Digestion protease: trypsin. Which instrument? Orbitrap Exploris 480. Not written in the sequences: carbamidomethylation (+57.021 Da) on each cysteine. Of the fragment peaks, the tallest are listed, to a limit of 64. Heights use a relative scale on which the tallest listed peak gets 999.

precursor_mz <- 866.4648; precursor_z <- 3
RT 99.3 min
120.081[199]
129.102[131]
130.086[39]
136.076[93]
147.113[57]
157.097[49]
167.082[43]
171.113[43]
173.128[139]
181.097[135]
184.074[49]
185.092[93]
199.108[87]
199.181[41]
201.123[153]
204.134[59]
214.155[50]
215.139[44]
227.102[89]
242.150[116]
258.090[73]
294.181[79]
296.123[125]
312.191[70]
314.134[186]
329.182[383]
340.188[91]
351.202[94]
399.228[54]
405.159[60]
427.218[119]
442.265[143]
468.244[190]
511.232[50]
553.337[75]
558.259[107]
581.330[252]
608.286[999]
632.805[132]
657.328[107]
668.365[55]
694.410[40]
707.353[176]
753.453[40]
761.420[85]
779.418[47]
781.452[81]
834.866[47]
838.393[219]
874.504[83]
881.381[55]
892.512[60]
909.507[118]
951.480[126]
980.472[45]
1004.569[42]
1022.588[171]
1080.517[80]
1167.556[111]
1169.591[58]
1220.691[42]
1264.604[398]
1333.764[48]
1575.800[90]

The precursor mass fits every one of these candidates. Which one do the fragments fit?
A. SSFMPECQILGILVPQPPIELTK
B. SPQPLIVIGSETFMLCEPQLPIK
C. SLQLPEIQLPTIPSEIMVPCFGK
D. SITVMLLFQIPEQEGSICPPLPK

(C)
b and y ions matched: 3 for A, 2 for B, 22 for C and 2 for D.

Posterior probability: 99%
Explained peaks:
m/z 608.286: y5
m/z 1264.604: y11
m/z 329.182: b3
m/z 581.330: internal PEIQL
m/z 838.393: y7
m/z 120.081: F immonium
m/z 468.244: internal QLPE
m/z 314.134: internal PSE
m/z 707.353: y6
m/z 1022.588: b9
m/z 201.123: b2
m/z 442.265: b4
m/z 173.128: a2
m/z 181.097: internal PT-H2O
m/z 632.805: y11(2+)
m/z 129.102: y1-H2O
m/z 951.480: y8
m/z 296.123: internal PSE-H2O
m/z 427.218: internal IPSE
m/z 909.507: b8
m/z 242.150: internal LQ
m/z 1167.556: y10
m/z 558.259: internal PSEIM
m/z 657.328: internal PSEIMV
m/z 351.202: y3
m/z 185.092: internal PS
m/z 340.188: internal LPE
m/z 1575.800: y14
m/z 227.102: internal PE
m/z 199.108: internal PT
m/z 781.452: b7
m/z 1080.517: y9
m/z 294.181: internal LPT-H2O
m/z 258.090: internal PC
m/z 312.191: internal LPT
m/z 405.159: internal PCF
m/z 204.134: y2
m/z 147.113: y1
m/z 668.365: b6
m/z 511.232: y4
m/z 214.155: internal LQ-CO
m/z 157.097: internal PS-CO
m/z 1333.764: b12
m/z 215.139: internal TI
m/z 171.113: internal PT-CO
m/z 167.082: internal PS-H2O
m/z 1220.691: b11
m/z 1004.569: b9-H2O
m/z 753.453: a7
m/z 130.086: y1-NH3